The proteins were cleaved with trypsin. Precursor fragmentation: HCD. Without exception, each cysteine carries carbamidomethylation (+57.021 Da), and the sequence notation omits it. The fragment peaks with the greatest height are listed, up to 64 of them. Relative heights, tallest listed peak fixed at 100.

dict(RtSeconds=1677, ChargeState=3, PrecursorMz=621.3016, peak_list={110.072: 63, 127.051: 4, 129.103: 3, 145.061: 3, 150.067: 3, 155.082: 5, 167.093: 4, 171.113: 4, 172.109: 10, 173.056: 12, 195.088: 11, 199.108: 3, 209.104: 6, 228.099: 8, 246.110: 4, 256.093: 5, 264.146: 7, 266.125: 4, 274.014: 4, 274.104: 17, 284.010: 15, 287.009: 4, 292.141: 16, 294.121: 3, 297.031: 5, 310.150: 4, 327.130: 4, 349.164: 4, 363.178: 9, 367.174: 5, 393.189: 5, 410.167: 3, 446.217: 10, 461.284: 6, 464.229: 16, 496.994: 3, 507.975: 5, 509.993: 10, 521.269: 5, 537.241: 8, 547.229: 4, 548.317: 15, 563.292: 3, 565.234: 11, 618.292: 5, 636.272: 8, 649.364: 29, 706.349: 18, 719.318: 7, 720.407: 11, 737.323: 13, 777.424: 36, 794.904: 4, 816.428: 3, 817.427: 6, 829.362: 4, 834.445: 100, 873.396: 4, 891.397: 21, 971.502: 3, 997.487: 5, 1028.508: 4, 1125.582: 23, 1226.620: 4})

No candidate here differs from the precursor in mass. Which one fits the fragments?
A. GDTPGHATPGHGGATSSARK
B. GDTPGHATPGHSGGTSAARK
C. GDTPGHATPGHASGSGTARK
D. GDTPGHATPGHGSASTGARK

A = GDTPGHATPGHGGATSSARK. Compare the matched b and y ions: 17 for A, 13 for B, 13 for C and 14 for D.

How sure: high, 99%
Peak assignments: y4 461.284; y5 548.317; y6 649.364; y7 720.407; y8 777.424; y9 834.445; y10 971.502; y12 1125.582; y12²⁺ 563.292; y13 1226.620; y17²⁺ 794.904; b2 173.056; b3 274.104; b6 565.234; b7 636.272; b8 737.323; b10 891.397; y1-H2O 129.103; y9-H2O 816.428; y9-NH3 817.427; b3-H2O 256.093; b5-H2O 410.167; b6-H2O 547.229; b8-H2O 719.318; b10-H2O 873.396; a2 145.061; a3 246.110; a6 537.241; PG internal 155.082; GH-CO internal 167.093; TP-CO internal 171.113; GH internal 195.088; TP internal 199.108; HA internal 209.104; GHA internal 266.125; PGH internal 292.141; HAT internal 310.150; PGHG internal 349.164; PGHA internal 363.178; GHAT internal 367.174; TPGH internal 393.189; PGHAT internal 464.229; Imm-H 110.072